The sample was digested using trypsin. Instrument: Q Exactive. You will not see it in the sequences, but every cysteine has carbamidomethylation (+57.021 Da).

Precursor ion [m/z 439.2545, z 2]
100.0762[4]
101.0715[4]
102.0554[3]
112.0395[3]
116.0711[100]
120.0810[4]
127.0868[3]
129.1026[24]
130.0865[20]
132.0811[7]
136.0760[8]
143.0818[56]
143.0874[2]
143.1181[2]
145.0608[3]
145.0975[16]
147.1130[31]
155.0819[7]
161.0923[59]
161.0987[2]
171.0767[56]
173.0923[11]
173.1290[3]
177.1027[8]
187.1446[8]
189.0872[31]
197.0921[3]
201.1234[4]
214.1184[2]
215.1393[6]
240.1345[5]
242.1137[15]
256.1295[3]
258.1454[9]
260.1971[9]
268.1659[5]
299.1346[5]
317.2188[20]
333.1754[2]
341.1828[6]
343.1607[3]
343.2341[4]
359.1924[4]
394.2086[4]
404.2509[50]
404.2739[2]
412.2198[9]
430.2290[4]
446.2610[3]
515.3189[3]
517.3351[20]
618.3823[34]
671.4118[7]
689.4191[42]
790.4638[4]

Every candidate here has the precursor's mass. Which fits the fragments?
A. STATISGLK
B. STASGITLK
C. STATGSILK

The peptide is STATISGLK (A). Count the b and y ions that match: 9 for A, 6 for B and 7 for C.

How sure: 99%
Fragment matches: y1-H2O = 129.1026 | y1-NH3 = 130.0865 | int. SG = 145.0608 | int. TA-CO = 145.0975 | y1 = 147.1130 | int. TA-H2O = 155.0819 | a2 = 161.0923 | b2-H2O = 171.0767 | int. TA = 173.0923 | int. IS-CO = 173.1290 | int. TI-CO = 187.1446 | b2 = 189.0872 | int. IS = 201.1234 | int. TI = 215.1393 | int. ISG-H2O = 240.1345 | b3-H2O = 242.1137 | int. ISG = 258.1454 | y2 = 260.1971 | y3 = 317.2188 | b4-H2O = 343.1607 | int. TISG = 359.1924 | y4 = 404.2509 | y5 = 517.3351 | y6 = 618.3823 | y7-H2O = 671.4118 | y7 = 689.4191 | y8 = 790.4638